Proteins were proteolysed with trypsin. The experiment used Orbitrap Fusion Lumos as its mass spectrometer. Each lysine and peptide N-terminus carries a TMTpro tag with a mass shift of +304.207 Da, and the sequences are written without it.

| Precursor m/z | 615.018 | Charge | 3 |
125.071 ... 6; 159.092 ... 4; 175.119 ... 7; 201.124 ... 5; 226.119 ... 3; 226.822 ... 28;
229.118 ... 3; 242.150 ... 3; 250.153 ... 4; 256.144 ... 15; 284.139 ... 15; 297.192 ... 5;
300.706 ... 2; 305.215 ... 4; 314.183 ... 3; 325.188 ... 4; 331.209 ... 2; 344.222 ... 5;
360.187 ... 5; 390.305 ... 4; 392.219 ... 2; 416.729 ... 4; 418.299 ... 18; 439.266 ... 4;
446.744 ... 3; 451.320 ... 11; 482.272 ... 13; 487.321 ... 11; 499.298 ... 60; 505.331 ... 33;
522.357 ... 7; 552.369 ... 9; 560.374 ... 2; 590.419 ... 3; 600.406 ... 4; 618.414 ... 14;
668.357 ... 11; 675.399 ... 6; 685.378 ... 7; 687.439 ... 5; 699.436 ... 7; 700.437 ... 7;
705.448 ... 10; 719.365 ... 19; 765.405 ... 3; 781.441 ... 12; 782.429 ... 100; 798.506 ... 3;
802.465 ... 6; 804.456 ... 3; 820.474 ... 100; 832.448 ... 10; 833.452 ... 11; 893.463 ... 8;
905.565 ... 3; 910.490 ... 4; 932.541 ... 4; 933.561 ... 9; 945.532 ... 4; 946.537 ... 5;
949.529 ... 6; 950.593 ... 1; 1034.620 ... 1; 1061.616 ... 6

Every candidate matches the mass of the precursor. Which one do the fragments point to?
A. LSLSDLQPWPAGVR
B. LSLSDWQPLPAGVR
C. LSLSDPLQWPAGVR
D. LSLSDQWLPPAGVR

A
Totals of matched b and y ions: 14 for A, 9 for B, 10 for C and 9 for D.

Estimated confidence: 0.99
Matched peaks: y1 (175.119), y3 (331.209), y5 (499.298), y5^2+ (250.153), y6 (685.378), y7 (782.429), y8 (910.490), b1 (418.299), b2 (505.331), b3 (618.414), b4 (705.448), b5 (820.474), b6 (933.561), b7 (1061.616), y3-NH3 (314.183), y5-NH3 (482.272), y6-NH3 (668.357), y7-NH3 (765.405), y8-NH3 (893.463), b2-H2O (487.321), b3-H2O (600.406), b4-H2O (687.439), b5-H2O (802.465), a1 (390.305), a3 (590.419), a6 (905.565), int(SL) (201.124), int(QP) (226.119), int(DL) (229.118), int(LQ) (242.150), int(PW-CO) (256.144), int(PW) (284.139), int(PAGV) (325.188), imm. W (159.092), tag ion (305.215)
Probable second peptide in the scan: ADGNGLLVVFTK (3+), giving y1 (451.320), y2 (552.369), y3 (699.436), b5 (719.365), y4 (798.506), b6 (832.448), b7 (945.532)